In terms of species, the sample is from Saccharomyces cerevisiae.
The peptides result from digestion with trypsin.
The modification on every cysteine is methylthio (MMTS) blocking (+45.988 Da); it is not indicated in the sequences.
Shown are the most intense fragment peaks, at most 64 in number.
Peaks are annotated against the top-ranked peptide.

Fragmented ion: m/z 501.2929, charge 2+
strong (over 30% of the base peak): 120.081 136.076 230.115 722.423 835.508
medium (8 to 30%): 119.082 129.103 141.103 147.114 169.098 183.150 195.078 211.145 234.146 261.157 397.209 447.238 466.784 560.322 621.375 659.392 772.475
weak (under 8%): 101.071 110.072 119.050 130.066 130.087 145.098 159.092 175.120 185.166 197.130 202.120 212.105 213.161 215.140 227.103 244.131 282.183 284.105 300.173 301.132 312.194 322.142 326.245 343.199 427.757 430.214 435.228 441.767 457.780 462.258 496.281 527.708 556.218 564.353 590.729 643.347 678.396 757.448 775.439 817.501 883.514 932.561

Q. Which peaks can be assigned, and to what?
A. [(101.07, "Imm-Q"), (129.10, "y1-H2O"), (130.09, "y1-NH3"), (147.11, "y1"), (159.09, "Imm-W"), (202.12, "a2"), (212.11, "b2-H2O"), (230.12, "b2"), (244.13, "y2-NH3"), (261.16, "y2"), (326.25, "int(IVL)"), (343.20, "b3"), (430.21, "y3-NH3"), (447.24, "y3"), (560.32, "y4"), (659.39, "y5"), (772.48, "y6"), (883.51, "y7-NH3")]

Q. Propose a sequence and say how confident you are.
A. TQIVLWNK
How sure: 0.99
Alternative assignments: none close

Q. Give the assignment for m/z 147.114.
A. Ion: y1. m/z: 147.114. Corresponds to the last residue (K), charge 1+.

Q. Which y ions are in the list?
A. y1, y2, y3, y4, y5 and y6.

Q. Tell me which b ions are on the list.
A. b2 and b3.

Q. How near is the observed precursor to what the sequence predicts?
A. Calc. m/z 501.2926, error +0.7 ppm.